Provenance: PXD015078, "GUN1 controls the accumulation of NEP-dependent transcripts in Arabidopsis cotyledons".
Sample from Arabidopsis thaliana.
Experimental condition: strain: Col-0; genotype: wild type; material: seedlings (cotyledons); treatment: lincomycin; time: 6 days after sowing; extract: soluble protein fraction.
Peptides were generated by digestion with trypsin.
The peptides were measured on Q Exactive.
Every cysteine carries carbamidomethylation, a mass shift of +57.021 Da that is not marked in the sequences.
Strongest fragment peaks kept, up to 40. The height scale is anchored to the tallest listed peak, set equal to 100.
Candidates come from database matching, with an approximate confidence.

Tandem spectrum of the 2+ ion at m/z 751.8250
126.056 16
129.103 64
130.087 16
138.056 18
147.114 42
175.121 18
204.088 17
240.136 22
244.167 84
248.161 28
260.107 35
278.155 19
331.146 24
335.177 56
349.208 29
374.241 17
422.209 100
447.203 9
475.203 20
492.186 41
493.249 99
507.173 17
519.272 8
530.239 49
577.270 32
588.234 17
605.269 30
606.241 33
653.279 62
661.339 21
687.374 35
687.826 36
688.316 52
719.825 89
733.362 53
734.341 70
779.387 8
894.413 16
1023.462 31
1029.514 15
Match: M(+15.99)GM(+15.99)KEDSDEVTTK (highly likely, 90%)
PTMs: oxidation on M1 and oxidation on M3 | Theoretical neutral mass: 1501.6276 Da | Bonds covered: 6 of 12 | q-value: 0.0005 | Neutral mass: 1501.635 Da
Peak annotations: 147.114 y1 | 248.161 y2 | 349.208 y3 | 779.387 y7 | 894.413 y8 | 1023.462 y9 | 129.103 y1-H2O | 130.087 y1-NH3 | 719.825 p-CH4SO++